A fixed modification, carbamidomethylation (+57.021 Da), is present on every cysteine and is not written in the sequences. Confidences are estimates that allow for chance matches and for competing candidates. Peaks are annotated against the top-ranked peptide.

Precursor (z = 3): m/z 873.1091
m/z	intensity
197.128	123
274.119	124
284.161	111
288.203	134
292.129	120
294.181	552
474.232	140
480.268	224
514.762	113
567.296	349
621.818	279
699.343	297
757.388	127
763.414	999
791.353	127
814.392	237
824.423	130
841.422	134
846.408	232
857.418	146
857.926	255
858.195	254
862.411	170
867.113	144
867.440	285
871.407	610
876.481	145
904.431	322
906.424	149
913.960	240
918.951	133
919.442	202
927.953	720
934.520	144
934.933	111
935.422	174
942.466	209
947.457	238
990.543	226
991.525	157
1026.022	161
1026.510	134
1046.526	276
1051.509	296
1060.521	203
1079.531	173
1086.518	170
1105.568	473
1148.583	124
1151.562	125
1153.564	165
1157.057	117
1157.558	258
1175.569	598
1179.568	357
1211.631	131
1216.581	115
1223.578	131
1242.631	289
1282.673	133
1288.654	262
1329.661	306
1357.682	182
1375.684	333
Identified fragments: 197.128 internal-PV, 274.119 internal-SW, 284.161 internal-PVS, 292.129 b5-NH3++, 294.181 y2, 474.232 b8++, 514.762 b9-H2O++, 567.296 y4, 621.818 y10++, 699.343 b6, 763.414 y6, 814.392 b14++, 846.408 b7, 862.411 b15-H2O++, 867.113 parent-H2O+++, 867.440 parent-NH3+++, 871.407 b15++, 918.951 b16-H2O++, 919.442 b16-NH3++, 927.953 b16++, 947.457 b8, 990.543 y8, 1026.022 b18++, 1046.526 b9, 1060.521 b19-H2O++, 1105.568 y9, 1153.564 b20-H2O++, 1157.558 b10-H2O, 1175.569 b10, 1242.631 y10, 1288.654 b11, 1329.661 y11, 1357.682 b12-H2O, 1375.684 b12
Proposed sequence: ERENAVFTVELSHDNIPVSWFK (99%)
PTMs: none
Monoisotopic mass: 2616.2973 Da
Share of listed intensity explained: 66%
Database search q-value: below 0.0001

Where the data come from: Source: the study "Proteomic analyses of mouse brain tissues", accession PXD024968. The origin of the sample is Mus musculus. Protease for the digest: trypsin. Acquired on Q Exactive HF with HCD.